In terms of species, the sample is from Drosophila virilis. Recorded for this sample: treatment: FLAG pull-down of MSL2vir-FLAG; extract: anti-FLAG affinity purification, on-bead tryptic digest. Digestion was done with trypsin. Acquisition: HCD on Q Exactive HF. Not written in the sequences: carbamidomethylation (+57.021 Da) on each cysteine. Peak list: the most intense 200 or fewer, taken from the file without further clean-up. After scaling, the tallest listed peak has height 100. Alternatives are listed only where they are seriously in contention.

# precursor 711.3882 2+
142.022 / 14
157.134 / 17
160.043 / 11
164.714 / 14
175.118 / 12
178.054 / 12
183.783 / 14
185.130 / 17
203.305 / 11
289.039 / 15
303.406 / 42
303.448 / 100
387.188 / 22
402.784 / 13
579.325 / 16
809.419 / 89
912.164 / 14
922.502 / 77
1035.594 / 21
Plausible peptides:
- LASDILTEYLQR (99%)
PTMs: none
Formula: C63H104N16O21
Monoisotopic mass: 1420.7562 Da
Precursor error: +4.0 ppm
Intensity explained: 51%
Cleavages seen: 6 of 11
From protein: Dynactin subunit 1 (Dvir\GJ14081, B4LCT4)
Ion assignments: 809.419 -> y6; 922.502 -> y7; 387.188 -> b4; 1035.594 -> y8; 185.130 -> b2; 157.134 -> a2; 579.325 -> y4; 175.118 -> y1